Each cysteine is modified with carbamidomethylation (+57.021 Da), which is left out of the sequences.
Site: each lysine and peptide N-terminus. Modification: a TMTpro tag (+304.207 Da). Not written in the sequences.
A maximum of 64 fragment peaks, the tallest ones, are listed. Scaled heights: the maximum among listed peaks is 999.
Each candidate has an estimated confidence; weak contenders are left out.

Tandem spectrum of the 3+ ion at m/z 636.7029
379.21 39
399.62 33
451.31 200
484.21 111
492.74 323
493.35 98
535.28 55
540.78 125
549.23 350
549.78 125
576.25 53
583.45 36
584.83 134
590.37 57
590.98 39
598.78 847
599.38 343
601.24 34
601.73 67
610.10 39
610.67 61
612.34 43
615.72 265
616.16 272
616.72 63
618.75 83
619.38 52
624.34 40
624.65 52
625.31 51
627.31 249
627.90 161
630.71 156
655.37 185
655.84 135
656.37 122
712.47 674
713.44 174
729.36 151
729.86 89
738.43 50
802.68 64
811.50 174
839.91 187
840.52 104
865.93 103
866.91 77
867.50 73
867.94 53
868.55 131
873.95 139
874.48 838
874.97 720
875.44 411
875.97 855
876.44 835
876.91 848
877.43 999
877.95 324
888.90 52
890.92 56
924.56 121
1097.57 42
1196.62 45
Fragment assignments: 451.31: y1; 655.37: y3; 712.47: y4; 811.50: y5; 924.56: y6; 624.65: y9^2+; 492.74: b6^2+; 1097.57: b7; 549.23: b7^2+; 1196.62: b8; 598.78: b8^2+; 627.31: b9^2+; 655.84: b10^2+; 729.36: b11^2+; 484.21: b6-NH3^2+ or b6-H2O^2+; 540.78: b7-NH3^2+ or b7-H2O^2+; 630.71: parent-H2O^3+; 713.44: y4 isotope
Possible identities:
1. AREHGELVGGFK | firm, 99%
Modified residues: only the fixed ones | Chemical formula: C73[13C]14H140N20[15N]4O23 | Theoretical neutral mass: 1907.0874 Da | Error: -0.3 ppm | Intensity explained: 31% | From protein: Protein GrpE (grpE, A0A291QC18) | Order taken from the database: A1-E3, H4-E6

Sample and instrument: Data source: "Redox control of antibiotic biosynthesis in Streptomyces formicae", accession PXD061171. Origin (species): Streptomyces formicae. Sample details: material: whole-cell biomass; medium: SFM agar; time: 5 days growth. The digesting enzyme was trypsin. MS2 spectra: CID, acquired on Orbitrap Eclipse. Expect fragment mass errors of up to 0.5 m/z.